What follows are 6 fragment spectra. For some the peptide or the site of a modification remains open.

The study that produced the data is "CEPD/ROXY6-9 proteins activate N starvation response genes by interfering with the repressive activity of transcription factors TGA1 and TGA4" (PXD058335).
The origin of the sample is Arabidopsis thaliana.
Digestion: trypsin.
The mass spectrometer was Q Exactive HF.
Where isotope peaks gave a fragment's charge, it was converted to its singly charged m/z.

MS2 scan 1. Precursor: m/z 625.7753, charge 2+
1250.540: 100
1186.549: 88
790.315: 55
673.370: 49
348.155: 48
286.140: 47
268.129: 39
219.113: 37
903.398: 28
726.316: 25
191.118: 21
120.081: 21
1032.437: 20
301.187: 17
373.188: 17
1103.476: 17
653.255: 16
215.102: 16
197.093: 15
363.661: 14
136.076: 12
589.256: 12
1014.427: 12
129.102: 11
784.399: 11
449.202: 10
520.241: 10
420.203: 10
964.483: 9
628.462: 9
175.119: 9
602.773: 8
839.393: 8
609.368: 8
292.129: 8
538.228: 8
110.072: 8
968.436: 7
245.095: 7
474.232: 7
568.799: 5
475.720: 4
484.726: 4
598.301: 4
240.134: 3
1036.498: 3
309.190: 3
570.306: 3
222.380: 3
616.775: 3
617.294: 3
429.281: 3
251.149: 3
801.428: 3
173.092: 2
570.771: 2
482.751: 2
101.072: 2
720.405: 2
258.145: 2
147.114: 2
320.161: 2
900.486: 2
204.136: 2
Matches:
1. FAELHDTS[Formyl]M[Oxidation]R	low, 55%
2. FAELHDT[Formyl]SM[Oxidation]R	very low, 35%
Interpreted peaks for the first candidate: 1250.540 is precursor, 790.315 is y6, 348.155 is b3, 219.113 is b2, 903.398 is y7, 726.316 is y6-CH4SO, 191.118 is a2, 120.081 is imm F, 1032.437 is y8, 1103.476 is y9, 653.255 is y5, 589.256 is y5-CH4SO, 1014.427 is y8-H2O, 175.119 is y1, 538.228 is y4, 110.072 is imm H, 968.436 is y8-CH4SO, 474.232 is y4-CH4SO, 598.301 is b5, 570.306 is a5, 616.775 is precursor-H2O^2+, 320.161 is a3

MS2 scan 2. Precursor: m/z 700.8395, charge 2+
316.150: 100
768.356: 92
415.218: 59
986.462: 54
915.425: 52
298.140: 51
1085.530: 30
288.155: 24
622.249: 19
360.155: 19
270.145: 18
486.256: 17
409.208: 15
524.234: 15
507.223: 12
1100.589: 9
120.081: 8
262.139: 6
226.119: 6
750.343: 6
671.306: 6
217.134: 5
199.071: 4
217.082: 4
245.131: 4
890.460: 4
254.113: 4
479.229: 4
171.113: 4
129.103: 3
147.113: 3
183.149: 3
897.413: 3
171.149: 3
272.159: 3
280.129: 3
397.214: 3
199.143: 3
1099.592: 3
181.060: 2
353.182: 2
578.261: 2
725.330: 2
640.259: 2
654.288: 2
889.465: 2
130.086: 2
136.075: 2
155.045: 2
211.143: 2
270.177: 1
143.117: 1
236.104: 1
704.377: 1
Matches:
1. [Formyl]-TSVVAFPFDFDK	high, 85%
Interpreted peaks: 316.150 is b3, 768.356 is y6, 415.218 is b4, 986.462 is y8, 915.425 is y7, 298.140 is b3-H2O, 1085.530 is y9, 288.155 is a3, 622.249 is int. PFDFD, 360.155 is int. PFD, 486.256 is b5, 409.208 is y3, 524.234 is y4, 507.223 is int. FPFD, 120.081 is imm F, 262.139 is y2, 750.343 is y6-H2O, 671.306 is y5, 217.134 is int. FP-CO, 199.071 is b2-H2O, 217.082 is b2, 245.131 is int. FP, 171.113 is int. VA, 129.103 is y1-H2O, 147.113 is y1, 897.413 is y7-H2O, 171.149 is int. VV-CO, 199.143 is int. VV, 130.086 is y1-NH3, 143.117 is int. VA-CO

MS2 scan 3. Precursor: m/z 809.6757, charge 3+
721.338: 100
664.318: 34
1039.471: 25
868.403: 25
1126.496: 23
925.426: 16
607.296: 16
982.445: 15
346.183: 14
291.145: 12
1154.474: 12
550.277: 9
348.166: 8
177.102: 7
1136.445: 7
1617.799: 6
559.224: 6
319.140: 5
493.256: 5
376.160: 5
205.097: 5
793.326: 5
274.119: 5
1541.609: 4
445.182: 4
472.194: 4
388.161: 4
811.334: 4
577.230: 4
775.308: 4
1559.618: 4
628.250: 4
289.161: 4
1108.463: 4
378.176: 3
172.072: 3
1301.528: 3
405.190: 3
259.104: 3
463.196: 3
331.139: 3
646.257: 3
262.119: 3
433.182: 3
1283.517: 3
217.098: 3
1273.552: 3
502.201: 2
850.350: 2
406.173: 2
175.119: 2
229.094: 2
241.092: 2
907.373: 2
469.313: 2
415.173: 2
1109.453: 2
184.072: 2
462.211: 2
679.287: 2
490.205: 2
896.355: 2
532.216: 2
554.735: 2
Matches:
1. GGGFGGGSSFGGGS[Formyl]GFSGGGFGGGGFGGGR	high, 85%
Interpreted peaks: 721.338 is y9, 664.318 is y8, 1039.471 is y13, 868.403 is y10, 1126.496 is y14, 925.426 is y11, 607.296 is y7, 982.445 is y12, 346.183 is y4, 291.145 is a4, 550.277 is y6, 348.166 is a5, 177.102 is int. GF-CO, 1136.445 is b15-H2O, 559.224 is b8-H2O, 319.140 is b4, 493.256 is y5, 376.160 is b5, 205.097 is int. GF, 793.326 is b10-H2O, 1541.609 is b20-H2O, 472.194 is b7-H2O, 811.334 is b10, 577.230 is b8, 1559.618 is b20, 289.161 is y3, 172.072 is b3, 1301.528 is b16, 405.190 is a6, 259.104 is int. GGGS, 646.257 is b9-H2O, 262.119 is int. GGF, 433.182 is b6, 1283.517 is b16-H2O, 1273.552 is y15, 850.350 is b11-H2O, 175.119 is y1, 229.094 is int. GGGG, 907.373 is b12-H2O, 415.173 is b6-H2O, 462.211 is a7, 490.205 is b7

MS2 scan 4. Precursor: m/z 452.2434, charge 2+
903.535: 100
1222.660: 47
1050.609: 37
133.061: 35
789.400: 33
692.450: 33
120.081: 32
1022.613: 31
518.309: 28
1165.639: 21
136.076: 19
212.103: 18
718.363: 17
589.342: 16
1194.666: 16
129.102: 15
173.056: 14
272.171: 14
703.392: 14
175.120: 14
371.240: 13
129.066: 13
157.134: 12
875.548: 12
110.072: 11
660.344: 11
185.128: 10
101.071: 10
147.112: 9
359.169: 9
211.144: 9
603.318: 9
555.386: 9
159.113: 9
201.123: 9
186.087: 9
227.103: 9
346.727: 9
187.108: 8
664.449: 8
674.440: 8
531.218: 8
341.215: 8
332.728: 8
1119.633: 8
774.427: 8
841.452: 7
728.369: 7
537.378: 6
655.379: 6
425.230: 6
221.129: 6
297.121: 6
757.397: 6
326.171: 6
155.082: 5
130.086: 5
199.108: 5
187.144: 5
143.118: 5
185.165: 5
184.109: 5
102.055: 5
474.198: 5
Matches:
1. GAANAFVPR isolated at M+1	very high, 99%
Interpreted peaks: 120.081 is imm F, 518.309 is y4, 589.342 is y5, 272.171 is y2, 703.392 is y6, 175.120 is y1, 371.240 is y3, 129.066 is b2, 101.071 is a2, 774.427 is y7, 728.369 is b8, 297.121 is b4-NH3, 757.397 is y7-NH3

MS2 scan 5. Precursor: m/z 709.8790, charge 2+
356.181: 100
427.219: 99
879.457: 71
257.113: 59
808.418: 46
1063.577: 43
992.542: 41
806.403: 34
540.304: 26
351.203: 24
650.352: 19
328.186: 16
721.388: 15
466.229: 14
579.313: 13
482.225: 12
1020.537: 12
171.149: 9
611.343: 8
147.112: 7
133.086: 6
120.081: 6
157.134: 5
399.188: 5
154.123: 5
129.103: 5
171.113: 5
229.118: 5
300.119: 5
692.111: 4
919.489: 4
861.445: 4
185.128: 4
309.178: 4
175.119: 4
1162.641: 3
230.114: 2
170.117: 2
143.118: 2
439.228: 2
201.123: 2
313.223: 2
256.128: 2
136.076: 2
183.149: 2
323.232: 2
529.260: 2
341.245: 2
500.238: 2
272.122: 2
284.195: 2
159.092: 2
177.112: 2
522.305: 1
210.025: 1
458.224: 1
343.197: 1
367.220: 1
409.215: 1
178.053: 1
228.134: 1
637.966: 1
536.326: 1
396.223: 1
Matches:
1. [Formyl]-EVVAIASAALDGFK	high, 90%
Interpreted peaks: 356.181 is b3, 427.219 is b4, 879.457 is y9, 257.113 is b2, 808.418 is y8, 1063.577 is y11, 992.542 is y10, 540.304 is b5, 351.203 is y3, 650.352 is y6, 328.186 is a3, 721.388 is y7, 466.229 is y4, 579.313 is y5, 611.343 is b6, 147.112 is y1, 120.081 is imm F, 157.134 is int. AI-CO, 129.103 is y1-H2O, 171.113 is int. VA, 229.118 is a2, 861.445 is y9-H2O, 185.128 is int. AI, 1162.641 is y12, 230.114 is int. ASA, 143.118 is int. VA-CO, 284.195 is int. VAI, 343.197 is int. AIAS

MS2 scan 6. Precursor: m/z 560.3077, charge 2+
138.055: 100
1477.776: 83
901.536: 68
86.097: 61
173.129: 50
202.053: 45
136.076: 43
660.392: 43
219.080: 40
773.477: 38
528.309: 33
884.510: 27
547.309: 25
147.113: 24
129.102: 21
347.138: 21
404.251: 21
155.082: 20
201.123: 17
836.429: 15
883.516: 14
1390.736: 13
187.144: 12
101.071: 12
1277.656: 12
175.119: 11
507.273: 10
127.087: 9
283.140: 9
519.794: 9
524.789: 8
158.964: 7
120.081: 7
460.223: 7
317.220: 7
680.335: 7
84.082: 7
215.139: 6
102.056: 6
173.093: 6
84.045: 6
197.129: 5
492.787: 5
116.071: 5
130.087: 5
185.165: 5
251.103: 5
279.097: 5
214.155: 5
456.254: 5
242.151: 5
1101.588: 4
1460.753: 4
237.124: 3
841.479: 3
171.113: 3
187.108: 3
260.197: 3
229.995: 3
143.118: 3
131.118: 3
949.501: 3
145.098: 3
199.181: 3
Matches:
1. AM[Oxidation]QLLE[Methyl]SGLK	high, 90%
Interpreted peaks: 901.536 is y8, 86.097 is imm L/I, 660.392 is y6, 219.080 is b2, 773.477 is y7, 528.309 is precursor-CH4SO^2+, 884.510 is y8-NH3, 547.309 is y5, 147.113 is y1, 129.102 is y1-H2O, 347.138 is b3, 404.251 is y4, 155.082 is b2-CH4SO, 101.071 is imm Q, 283.140 is b3-CH4SO, 524.789 is y9^2+, 460.223 is b4, 317.220 is y3, 84.082 is imm K-NH3, 84.045 is imm Q-NH3, 492.787 is y9-CH4SO^2+, 130.087 is y1-NH3, 260.197 is y2